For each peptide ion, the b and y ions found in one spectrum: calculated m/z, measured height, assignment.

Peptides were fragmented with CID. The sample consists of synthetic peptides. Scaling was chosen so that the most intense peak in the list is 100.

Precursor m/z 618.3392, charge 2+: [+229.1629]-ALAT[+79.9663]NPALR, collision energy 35
175.119 , 4 y1+
285.672 , 1 y5++
288.203 , 4 y2+
301.207 , 18 b1+
359.240 , 10 y3+
376.179 , 40 y6++
414.291 , 24 b2+
456.293 , 100 y4+
468.239 , 4 y8++
485.328 , 22 b3+
666.343 , 7 b4+
751.350 , 10 y6+
780.385 , 33 b5+
822.387 , 5 y7+
877.438 , 7 b6+
935.471 , 10 y8+
948.475 , 9 b7+
1061.559 , 25 b8+

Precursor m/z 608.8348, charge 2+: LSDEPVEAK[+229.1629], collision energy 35
201.123 , 1 b2+
316.150 , 6 b3+
376.276 , 32 y1+
386.742 , 34 y5++
445.193 , 36 b4+
447.313 , 34 y2+
451.263 , 4 y6++
508.777 , 4 y7++
542.246 , 4 b5+
552.293 , 4 y8++
576.355 , 35 y3+
641.314 , 10 b6+
675.424 , 8 y4+
770.357 , 15 b7+
772.477 , 100 y5+
841.394 , 14 b8+
901.519 , 3 y6+
1016.546 , 2 y7+

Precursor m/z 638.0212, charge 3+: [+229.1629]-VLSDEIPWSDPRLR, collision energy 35
271.182 , 100 y4++
288.203 , 4 y2+
329.239 , 4 b1+
372.212 , 1 y6++
442.323 , 3 b2+
444.304 , 1 y3+
465.251 , 2 y7++
513.778 , 43 y8++
529.355 , 4 b3+
541.357 , 25 y4+
570.320 , 34 y9++
644.382 , 12 b4+
656.384 , 2 y5+
692.354 , 3 y11++
735.870 , 2 y12++
743.416 , 4 y6+
773.424 , 36 b5+
792.412 , 5 y13++
812.930 , 5 b12++
869.472 , 12 b13++
886.508 , 32 b6+
929.495 , 3 y7+
1026.548 , 8 y8+
1371.699 , 29 b10+

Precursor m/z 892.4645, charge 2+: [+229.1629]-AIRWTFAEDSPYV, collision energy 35
281.150 , 1 y2+
378.202 , 4 y3+
414.291 , 1 b2+
465.234 , 2 y4+
538.316 , 3 b7++
570.393 , 2 b3+
602.837 , 9 b8++
660.351 , 100 b9++
703.867 , 14 b10++
742.364 , 2 y12++
752.393 , 17 b11++
756.472 , 1 b4+
780.341 , 1 y7+
833.925 , 38 b12++
857.519 , 3 b5+
1004.588 , 3 b6+
1075.625 , 4 b7+
1204.668 , 5 b8+
1319.695 , 12 b9+
1370.638 , 1 y11+
1406.727 , 13 b10+
1483.722 , 1 y12+

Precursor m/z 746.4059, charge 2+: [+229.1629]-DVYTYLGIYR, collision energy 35
338.182 , 5 y2+
345.197 , 65 b1+
443.245 , 4 y7++
444.266 , 31 b2+
451.266 , 2 y3+
508.288 , 17 y4+
607.329 , 30 b3+
621.372 , 16 y5+
708.377 , 25 b4+
784.435 , 26 y6+
871.440 , 53 b5+
885.483 , 49 y7+
984.524 , 41 b6+
1041.545 , 100 b7+
1048.546 , 95 y8+
1147.615 , 88 y9+
1154.630 , 50 b8+
1317.693 , 19 b9+

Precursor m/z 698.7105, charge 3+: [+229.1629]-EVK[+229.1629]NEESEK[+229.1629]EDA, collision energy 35
359.213 , 18 b1+
408.273 , 9 b3++
465.295 , 36 b4++
529.816 , 82 b5++
594.337 , 100 b6++
637.853 , 18 b7++
691.382 , 27 y4+
818.925 , 18 y10++
820.425 , 9 y5+
868.459 , 64 y11++
907.457 , 55 y6+
1036.500 , 36 y7+
1279.585 , 9 y9+